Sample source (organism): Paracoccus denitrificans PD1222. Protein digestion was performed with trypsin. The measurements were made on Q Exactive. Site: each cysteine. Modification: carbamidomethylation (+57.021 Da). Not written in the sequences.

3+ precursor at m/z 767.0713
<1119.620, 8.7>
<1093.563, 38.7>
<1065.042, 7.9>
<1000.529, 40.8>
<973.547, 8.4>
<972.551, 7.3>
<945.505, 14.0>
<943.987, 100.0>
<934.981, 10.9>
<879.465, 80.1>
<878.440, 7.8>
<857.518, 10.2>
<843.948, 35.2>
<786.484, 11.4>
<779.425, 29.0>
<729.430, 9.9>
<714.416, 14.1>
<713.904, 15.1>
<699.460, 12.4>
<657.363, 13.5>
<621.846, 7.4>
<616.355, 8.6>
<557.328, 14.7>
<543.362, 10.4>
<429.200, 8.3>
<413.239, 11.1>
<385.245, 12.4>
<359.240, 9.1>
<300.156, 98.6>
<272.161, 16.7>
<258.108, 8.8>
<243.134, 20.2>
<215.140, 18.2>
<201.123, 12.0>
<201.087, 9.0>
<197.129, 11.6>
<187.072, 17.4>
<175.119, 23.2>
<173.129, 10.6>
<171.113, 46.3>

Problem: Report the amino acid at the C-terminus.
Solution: Arginine, written R.

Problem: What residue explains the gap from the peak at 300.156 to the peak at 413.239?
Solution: gap=113.083; residue=leucine or isoleucine (L/I); residue mass=113.084

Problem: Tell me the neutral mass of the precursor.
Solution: 2298.192 Da [(m/z − 1.00728) × 3].

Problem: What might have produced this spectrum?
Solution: LGEIEAEMLAEIRDQLEIAR, almost certain

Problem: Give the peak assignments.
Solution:
ion	m/z
y16++	943.987
b3+	300.156
y15++	879.465
b2+	171.113
y17++	1000.529
y19++	1093.563
y14++	843.948
y13++	779.425
y1+	175.119
int(EI)	243.134
int(EI-CO)	215.140
int(GE)	187.072
a3+	272.161
y12++	713.904
y9++	557.328
y11++	657.363
a4+	385.245
b4+	413.239
y16-H2O++	934.981
y6+	729.430
y3+	359.240
int(EA)	201.087
int(GEIE)	429.200
y18++	1065.042
y10++	621.846

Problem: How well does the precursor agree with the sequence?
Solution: Using the theoretical m/z of 767.0703, one obtains an error of +1.4 ppm.

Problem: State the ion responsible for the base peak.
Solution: The peak at m/z 943.987 is the ion y16++, which here means the last 16 residues (EAEMLAEIRDQLEIAR), charge 2+.